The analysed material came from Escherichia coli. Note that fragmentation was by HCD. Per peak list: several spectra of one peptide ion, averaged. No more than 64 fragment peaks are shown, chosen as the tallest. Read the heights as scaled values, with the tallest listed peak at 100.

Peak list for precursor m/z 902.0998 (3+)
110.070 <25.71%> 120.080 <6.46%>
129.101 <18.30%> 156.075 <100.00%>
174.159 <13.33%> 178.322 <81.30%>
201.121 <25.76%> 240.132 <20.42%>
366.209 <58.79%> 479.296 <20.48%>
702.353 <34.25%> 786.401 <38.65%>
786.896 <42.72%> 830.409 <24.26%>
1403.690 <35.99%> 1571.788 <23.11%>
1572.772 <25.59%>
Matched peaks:
* 156.075 = y1+
* 366.209 = y3+
* 479.296 = y4+
* 1403.690 = y12+
* 702.353 = y12++
* 1571.788 = y14+
* 786.401 = y14++
* 201.121 = b2+
* 240.132 = b3-H2O+
* 110.070 = imm. H
* 786.896 = y14++ iso1
* 1572.772 = y14+ iso1
Likeliest peptide: VTGETNTDDLSPAPDAWSRPDIPLH
Chance of being right: 90%
Elemental formula: C117H178N32O42 | Theoretical neutral mass: 2703.2776 Da | Bonds covered: 6 of 24 | Source protein: Aconitate hydratase B (acnB, P36683) | Position in protein: 173-197 | Residues whose order the peaks leave open: V1-T2, G3-S11, P12-A13, P14-D21, P23-L24